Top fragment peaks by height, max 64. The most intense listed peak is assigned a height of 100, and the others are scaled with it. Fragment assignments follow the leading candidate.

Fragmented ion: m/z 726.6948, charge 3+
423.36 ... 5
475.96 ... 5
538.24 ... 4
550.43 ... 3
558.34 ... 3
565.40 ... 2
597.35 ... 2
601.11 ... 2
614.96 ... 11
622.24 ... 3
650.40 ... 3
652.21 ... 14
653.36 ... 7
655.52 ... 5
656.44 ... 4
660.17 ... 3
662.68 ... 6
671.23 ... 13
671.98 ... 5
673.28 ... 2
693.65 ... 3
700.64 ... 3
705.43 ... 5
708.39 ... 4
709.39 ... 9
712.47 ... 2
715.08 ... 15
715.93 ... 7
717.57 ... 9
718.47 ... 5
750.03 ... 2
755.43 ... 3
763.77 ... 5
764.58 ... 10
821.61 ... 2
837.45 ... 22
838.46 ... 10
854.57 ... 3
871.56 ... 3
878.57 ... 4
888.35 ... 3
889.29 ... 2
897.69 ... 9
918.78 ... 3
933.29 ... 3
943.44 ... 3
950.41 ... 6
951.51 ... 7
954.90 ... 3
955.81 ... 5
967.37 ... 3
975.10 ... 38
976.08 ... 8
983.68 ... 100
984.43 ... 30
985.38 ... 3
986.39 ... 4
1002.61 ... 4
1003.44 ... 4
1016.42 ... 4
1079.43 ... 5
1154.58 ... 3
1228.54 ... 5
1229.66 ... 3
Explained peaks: 538.24 = y4 | 652.21 = y5 | 837.45 = y7 | 950.41 = y8 | 1079.43 = y9 | 897.69 = y16++ | 954.90 = y17++ | 983.68 = y18++ | 986.39 = b10 | 1228.54 = b12 | 614.96 = b12++ | 671.23 = b13++ | 878.57 = b17++ | 1002.61 = b19++ | 653.36 = y5 M+1 | 838.46 = y7 M+1 | 1229.66 = b12 M+1
Candidate sequences:
1) VIGN(+0.98)SGDKVDIELNANDFTR 0.80

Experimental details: The study's record names Bathymodiolus thermophilus and Bathymodiolus azoricus. The sample: material: gill tissue. Proteins were subjected to digestion with trypsin. Fragment m/z values are accurate only to about 0.5.